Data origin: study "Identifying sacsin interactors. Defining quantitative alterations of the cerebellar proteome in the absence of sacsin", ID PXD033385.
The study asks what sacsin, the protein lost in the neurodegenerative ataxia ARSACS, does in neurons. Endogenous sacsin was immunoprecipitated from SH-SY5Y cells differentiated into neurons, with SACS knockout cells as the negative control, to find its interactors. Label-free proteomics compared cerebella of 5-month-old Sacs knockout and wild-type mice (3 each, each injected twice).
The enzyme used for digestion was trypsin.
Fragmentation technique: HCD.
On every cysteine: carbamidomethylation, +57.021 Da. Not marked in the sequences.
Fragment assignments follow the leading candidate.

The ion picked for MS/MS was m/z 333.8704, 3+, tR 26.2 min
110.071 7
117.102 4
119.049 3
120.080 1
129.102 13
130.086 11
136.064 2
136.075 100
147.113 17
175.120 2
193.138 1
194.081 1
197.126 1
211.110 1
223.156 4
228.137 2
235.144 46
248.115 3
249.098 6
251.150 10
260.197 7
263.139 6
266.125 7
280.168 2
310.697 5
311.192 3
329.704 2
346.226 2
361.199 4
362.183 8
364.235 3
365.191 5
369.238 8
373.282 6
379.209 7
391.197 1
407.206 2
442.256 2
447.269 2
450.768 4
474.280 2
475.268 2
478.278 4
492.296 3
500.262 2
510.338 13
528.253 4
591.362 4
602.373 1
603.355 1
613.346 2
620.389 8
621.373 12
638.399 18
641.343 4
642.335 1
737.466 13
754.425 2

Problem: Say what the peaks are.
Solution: 147.113 y1 +K; 260.197 y2 +L; 373.282 y3 +L; 510.338 y4 +H; 638.399 y5 +Q; 737.466 y6 +V; 369.238 y6(2+); 450.768 y7(2+) +Y; 263.139 b2 +VY; 129.102 y1-H2O; 130.086 y1-NH3; 621.373 y5-NH3; 311.192 y5-NH3(2+); 442.256 y7-NH3(2+); 235.144 a2; 223.156 int(HL-CO); 228.137 int(VQ); 251.150 int(HL); 266.125 int(QH); 364.235 int(HLL); 365.191 int(VQH); 379.209 int(QHL); 391.197 int(YVQ); 478.278 int(VQHL); 492.296 int(QHLL); 528.253 int(YVQH); 110.071 immonium H; 136.075 immonium Y

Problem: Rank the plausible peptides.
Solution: VYVQHLLK (high, 99%)

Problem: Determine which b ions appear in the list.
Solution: b2.